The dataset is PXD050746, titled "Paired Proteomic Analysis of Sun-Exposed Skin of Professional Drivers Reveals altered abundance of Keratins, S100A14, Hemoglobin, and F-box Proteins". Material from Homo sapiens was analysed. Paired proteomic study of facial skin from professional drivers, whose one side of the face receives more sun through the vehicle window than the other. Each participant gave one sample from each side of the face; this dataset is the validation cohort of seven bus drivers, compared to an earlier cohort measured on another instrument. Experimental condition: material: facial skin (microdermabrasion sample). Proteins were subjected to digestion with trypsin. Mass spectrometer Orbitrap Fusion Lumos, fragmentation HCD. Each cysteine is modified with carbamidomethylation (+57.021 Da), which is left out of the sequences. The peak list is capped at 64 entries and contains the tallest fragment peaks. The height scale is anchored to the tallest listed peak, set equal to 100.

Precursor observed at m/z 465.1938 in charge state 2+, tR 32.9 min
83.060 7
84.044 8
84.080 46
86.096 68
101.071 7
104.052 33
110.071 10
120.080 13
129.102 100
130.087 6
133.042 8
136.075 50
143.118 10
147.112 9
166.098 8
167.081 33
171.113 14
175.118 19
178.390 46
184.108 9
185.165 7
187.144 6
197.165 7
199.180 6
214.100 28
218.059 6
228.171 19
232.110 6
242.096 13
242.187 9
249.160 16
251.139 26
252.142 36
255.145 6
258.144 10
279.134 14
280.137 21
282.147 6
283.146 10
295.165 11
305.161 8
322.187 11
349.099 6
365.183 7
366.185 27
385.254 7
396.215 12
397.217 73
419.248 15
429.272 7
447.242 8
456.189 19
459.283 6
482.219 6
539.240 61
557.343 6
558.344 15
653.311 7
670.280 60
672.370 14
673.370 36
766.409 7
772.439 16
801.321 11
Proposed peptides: {"QMMGCFR": 0.99}
Elemental formula: C37H60N12O10S3 | Theoretical neutral mass: 928.3717 Da | Matched intensity: 24% | Bond coverage: 6 of 6 | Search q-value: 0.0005 | Protein match: Cathepsin L2 (CTSV, O60911) | Position in protein: 90-96 | Protein's organism: Homo sapiens | Order taken from the database: none
Explained peaks:
84.04 imm(Q-NH3)
101.07 a1
104.05 imm(M)
120.08 imm(F)
133.04 imm(C(cam))
175.12 y1
232.11 a2
242.10 b2-H2O
305.16 y2-NH3
322.19 y2
349.10 int MGC
456.19 prec-H2O²⁺
482.22 y3
539.24 y4
670.28 y5
801.32 y6